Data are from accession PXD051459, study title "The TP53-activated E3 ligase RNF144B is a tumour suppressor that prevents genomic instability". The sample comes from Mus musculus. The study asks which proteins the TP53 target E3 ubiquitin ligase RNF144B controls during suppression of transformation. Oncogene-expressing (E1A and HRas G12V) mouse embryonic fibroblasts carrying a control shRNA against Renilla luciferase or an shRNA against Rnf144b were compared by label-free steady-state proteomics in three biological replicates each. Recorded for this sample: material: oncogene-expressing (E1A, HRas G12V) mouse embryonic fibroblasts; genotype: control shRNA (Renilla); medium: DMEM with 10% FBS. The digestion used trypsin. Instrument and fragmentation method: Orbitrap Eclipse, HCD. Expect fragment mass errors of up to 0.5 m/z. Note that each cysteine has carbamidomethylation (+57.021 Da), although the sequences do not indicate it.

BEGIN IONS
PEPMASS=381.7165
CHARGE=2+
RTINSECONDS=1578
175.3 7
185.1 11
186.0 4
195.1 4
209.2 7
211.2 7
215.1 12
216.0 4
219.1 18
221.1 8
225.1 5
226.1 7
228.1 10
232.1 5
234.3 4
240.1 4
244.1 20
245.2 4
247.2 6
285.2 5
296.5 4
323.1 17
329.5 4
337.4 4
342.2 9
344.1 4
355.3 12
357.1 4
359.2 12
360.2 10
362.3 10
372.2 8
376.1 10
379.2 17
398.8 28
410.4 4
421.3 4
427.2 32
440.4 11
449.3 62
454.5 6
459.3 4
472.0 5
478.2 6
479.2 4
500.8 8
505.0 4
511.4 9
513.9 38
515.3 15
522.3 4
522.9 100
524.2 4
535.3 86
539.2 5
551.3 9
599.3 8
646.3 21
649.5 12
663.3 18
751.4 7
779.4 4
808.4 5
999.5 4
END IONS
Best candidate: VQGVFGR (almost certain)
Monoisotopic mass: 761.4184 Da
Precursor mass error: +0.0 ppm
Intensity explained: 25%
Backbone bonds with an ion: 6 of 6
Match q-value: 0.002
Protein: U3 small nucleolar RNA-associated protein 6 homolog (Utp6, Q8VCY6)
Taxon: Mus musculus
Neutral mass: 761.418 Da
Order not shown by the fragments: none
Fragment matches:
* 175.3 = y1
* 232.1 = y2
* 379.2 = y3
* 478.2 = y4
* 535.3 = y5
* 663.3 = y6
* 228.1 = b2
* 285.2 = b3
* 215.1 = y2-NH3
* 362.3 = y3-NH3
* 646.3 = y6-NH3
* 211.2 = b2-NH3